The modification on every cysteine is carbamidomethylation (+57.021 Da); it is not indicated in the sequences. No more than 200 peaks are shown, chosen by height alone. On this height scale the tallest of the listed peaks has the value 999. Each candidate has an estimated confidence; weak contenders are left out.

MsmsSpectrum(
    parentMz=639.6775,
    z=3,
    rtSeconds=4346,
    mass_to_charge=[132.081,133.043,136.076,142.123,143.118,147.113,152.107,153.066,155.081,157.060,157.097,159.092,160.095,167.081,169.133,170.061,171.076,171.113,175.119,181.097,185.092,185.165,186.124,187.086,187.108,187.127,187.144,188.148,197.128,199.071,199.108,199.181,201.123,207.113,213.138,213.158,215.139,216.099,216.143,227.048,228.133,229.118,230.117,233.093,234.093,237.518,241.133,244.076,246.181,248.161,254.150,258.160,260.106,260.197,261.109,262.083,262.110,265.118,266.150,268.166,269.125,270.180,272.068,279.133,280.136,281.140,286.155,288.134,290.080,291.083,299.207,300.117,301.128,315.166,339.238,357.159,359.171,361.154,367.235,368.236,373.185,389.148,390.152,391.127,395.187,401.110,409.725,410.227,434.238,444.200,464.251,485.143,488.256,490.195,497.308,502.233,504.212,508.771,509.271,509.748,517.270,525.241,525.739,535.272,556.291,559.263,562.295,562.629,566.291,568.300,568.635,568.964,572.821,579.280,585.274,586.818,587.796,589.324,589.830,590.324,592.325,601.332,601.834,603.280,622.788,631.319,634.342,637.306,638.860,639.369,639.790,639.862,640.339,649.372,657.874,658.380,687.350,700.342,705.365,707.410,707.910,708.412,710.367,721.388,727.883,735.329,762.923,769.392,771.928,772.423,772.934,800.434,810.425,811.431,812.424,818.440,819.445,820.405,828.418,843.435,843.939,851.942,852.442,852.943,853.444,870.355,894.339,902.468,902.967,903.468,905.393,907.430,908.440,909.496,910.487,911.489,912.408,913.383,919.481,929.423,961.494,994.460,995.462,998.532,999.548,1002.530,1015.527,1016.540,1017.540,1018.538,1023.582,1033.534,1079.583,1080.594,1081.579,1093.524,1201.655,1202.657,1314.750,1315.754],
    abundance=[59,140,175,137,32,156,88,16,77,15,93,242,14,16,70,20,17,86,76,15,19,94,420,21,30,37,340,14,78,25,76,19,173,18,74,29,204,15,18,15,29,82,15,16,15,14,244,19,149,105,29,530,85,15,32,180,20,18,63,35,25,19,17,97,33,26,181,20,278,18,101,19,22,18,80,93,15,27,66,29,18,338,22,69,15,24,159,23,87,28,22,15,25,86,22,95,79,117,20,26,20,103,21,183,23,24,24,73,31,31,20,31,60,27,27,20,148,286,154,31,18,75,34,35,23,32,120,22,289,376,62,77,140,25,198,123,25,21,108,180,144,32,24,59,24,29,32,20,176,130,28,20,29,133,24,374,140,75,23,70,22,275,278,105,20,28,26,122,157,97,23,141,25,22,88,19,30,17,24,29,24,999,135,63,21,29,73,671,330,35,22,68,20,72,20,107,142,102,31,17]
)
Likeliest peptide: LTCEVIGKPTPSVTWTK, probability 0.99
Modified residues: only the fixed ones
Cleavages seen: 14 of 16
Source protein: Ig-like domain-containing protein (NEMVEDRAFT_v1g248822, A7T8D1)
Protein positions: 272-288
Taxon: Nematostella vectensis
Precursor neutral mass: 1916.011 Da
Peak assignments:
1016.540 → y9
818.440 → y7
187.144 → a2
389.148 → CEV internal
1017.540 → y9 iso1
852.442 → y15(2+) iso1
851.942 → y15(2+)
159.092 → imm W
215.139 → b2
657.874 → y12(2+)
707.410 → y13(2+)
771.928 → y14(2+)
409.725 → y7(2+)
902.967 → y16(2+) iso1
147.113 → y1
707.910 → y13(2+) iso1
1201.655 → y11
819.445 → y7 iso1
133.043 → imm C(cam)
772.423 → y14(2+) iso1
658.380 → y12(2+) iso1
902.468 → y16(2+)
508.771 → y9(2+)
852.943 → y15(2+) iso2
248.161 → y2
1202.657 → y11 iso1
299.207 → IGK internal
903.468 → y16(2+) iso2
502.233 → CEVI internal
357.159 → b3-H2O
434.238 → y3
490.195 → TCEV internal
504.212 → b4
197.128 → b2-H2O
601.332 → y11(2+)
843.435 → y15-NH3(2+)
391.127 → TCE internal
998.532 → b9
572.821 → y10(2+)
721.388 → y6
603.280 → b5
1018.538 → y9 iso2
601.834 → y11(2+) iso1
762.923 → y14-H2O(2+)
708.412 → y13(2+) iso2
568.300 → y15(3+)
568.964 → y15(3+) iso2
1314.750 → y12
585.274 → b5-H2O
919.481 → y8
410.227 → y7(2+) iso1
843.939 → y15-NH3(2+) iso1
390.152 → CEV internal iso1
853.444 → y15(2+) iso3
509.271 → y9(2+) iso1
800.434 → y7-H2O
568.635 → y15(3+) iso1
1081.579 → b10-H2O
270.180 → VIG internal
216.143 → b2 iso1
592.325 → y11-H2O(2+)
1315.754 → y12 iso1
160.095 → imm W iso1
188.148 → a2 iso1

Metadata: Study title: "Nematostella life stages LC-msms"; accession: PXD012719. Material from Nematostella vectensis was analysed. The protein sample was treated with trypsin for digestion. The instrument was Q Exactive, and the fragmentation method was HCD.